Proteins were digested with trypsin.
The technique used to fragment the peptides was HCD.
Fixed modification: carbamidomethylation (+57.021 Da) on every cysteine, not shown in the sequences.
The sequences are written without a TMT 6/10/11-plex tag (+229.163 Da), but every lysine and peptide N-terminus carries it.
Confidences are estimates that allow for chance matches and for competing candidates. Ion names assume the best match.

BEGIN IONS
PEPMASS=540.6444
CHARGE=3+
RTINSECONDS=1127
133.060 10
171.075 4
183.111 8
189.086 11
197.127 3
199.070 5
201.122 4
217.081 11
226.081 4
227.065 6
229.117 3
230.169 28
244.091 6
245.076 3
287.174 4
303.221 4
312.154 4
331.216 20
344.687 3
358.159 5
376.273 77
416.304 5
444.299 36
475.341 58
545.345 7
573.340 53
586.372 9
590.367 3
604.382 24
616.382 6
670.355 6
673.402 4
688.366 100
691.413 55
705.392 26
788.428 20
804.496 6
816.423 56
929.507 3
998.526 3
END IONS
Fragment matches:
m/z 376.273: y1 +K
m/z 475.341: y2 +V
m/z 604.382: y3 +E
m/z 691.413: y4 +S
m/z 804.496: y5 +L
m/z 331.216: b1 +T
m/z 444.299: b2 +L
m/z 573.340: b3 +E
m/z 688.366: b4 +D
m/z 816.423: b5 +Q
m/z 929.507: b6 +L
m/z 586.372: y3-H2O
m/z 673.402: y4-H2O
m/z 670.355: b4-H2O
m/z 998.526: b7-H2O
m/z 303.221: a1
m/z 416.304: a2
m/z 545.345: a3
m/z 788.428: a5
m/z 183.111: int LS-H2O
m/z 189.086: int SE-CO
m/z 199.070: int SE-H2O
m/z 201.122: int LS
m/z 217.081: int SE
m/z 227.065: int ED-H2O
m/z 229.117: int EV
m/z 244.091: int DQ
m/z 245.076: int ED
m/z 358.159: int LED
m/z 230.169: intact tag
Candidates, best first:
  TLEDQLSEVK | 0.99
Chemical formula: C65[13C]8H124N14[15N]2O24; Calculated monoisotopic mass: 1618.9183 Da; Error: -4.3 ppm; Residues the ladder does not order: none